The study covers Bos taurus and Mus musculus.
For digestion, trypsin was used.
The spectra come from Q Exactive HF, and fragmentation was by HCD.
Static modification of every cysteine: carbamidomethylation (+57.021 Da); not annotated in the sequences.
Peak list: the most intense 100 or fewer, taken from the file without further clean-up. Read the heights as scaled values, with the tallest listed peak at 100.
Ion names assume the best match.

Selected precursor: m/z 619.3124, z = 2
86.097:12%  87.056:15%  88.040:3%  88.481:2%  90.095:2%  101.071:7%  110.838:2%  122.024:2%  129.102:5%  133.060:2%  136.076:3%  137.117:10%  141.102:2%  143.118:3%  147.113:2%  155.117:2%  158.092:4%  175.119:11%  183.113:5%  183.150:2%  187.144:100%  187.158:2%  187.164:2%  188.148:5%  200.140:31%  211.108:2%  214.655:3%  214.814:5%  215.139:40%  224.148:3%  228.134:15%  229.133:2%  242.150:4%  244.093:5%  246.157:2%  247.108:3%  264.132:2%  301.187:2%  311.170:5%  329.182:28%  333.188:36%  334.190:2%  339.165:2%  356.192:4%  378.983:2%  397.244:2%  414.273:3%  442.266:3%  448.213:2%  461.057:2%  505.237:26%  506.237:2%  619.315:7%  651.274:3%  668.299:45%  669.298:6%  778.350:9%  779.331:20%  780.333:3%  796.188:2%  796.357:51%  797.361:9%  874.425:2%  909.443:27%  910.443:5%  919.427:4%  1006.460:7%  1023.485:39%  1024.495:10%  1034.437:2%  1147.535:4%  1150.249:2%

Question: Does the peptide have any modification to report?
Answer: No, there is none to report.

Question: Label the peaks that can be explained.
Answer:
| m/z | ion |
|---|---|
| 175.119 | y1 |
| 246.157 | y2 |
| 333.188 | y3 |
| 448.213 | y4 |
| 505.237 | y5 |
| 668.299 | y6 |
| 796.357 | y7 |
| 909.443 | y8 |
| 1023.485 | y9 |
| 215.139 | b2 |
| 329.182 | b3 |
| 442.266 | b4 |
| 158.092 | y1-17 |
| 229.133 | y2-17 |
| 651.274 | y6-17 |
| 778.350 | y7-18 |
| 779.331 | y7-17 |
| 1006.460 | y9-17 |
| 311.170 | b3-18 |
| 187.144 | a2 |
| 301.187 | a3 |
| 414.273 | a4 |
| 619.315 | p^2 |
| 200.140 | int. LN-28 |
| 228.134 | int. LN |
| 242.150 | int. IQ |
| 356.192 | int. NIQ |
| 86.097 | imm L/I |
| 87.056 | imm N |
| 88.040 | imm D |
| 101.071 | imm Q |
| 136.076 | imm Y |
| 188.148 | a2 iso1 |
| 334.190 | y3 iso1 |
| 506.237 | y5 iso1 |
| 669.298 | y6 iso1 |
| 780.333 | y7-17 iso1 |
| 797.361 | y7 iso1 |
| 910.443 | y8 iso1 |
| 1024.495 | y9 iso1 |

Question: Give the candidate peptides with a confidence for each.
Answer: TLNIQYGDSAR
Estimated probability: 99%

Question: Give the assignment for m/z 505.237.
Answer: The identity of the m/z 505.237 peak is y5: the last 5 residues (GDSAR), charge 1+.

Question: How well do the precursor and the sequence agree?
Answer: With a calculated m/z of 619.3122, the error comes to +0.3 ppm.

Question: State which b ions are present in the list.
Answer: b2, b3 and b4.

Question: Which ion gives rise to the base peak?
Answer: Assignment for m/z 187.144: a2, i.e. the first 2 residues (TL), charge 1+, minus CO.